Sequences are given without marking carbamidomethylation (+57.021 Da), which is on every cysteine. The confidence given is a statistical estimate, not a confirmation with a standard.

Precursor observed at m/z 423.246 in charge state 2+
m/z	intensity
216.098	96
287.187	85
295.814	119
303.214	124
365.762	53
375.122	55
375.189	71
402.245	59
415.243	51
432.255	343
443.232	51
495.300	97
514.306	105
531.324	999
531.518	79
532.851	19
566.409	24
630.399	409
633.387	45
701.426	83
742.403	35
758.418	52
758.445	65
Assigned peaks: [(303.214, "y2 +KR"), (432.255, "y3 +E"), (531.324, "y4 +V"), (630.399, "y5 +V"), (701.426, "y6 +A"), (758.445, "y7 +G"), (216.098, "b3 +SGA")]
Suggested sequence: SGAVVEKR (very strong, 99%)
PTMs: none | Chemical formula: C35H64N12O12 | Calculated monoisotopic mass: 844.4767 Da | Intensity explained: 68% | Cleavages seen: 6 of 7 | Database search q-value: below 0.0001 | Protein match: Leucine--tRNA ligase (leuS, B8GW27) | Location: 179-186 | Species: Caulobacter vibrioides | Observed mass: 844.477 Da

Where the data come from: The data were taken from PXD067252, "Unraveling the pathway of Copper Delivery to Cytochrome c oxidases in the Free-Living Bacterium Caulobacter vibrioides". Sample from Caulobacter vibrioides NA1000. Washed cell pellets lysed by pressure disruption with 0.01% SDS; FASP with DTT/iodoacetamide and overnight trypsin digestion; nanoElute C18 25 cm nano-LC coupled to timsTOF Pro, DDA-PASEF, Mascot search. Conditions of this sample: strain: NA1000; material: whole cells. The enzyme used for digestion was trypsin. Instrument used: timsTOF Pro.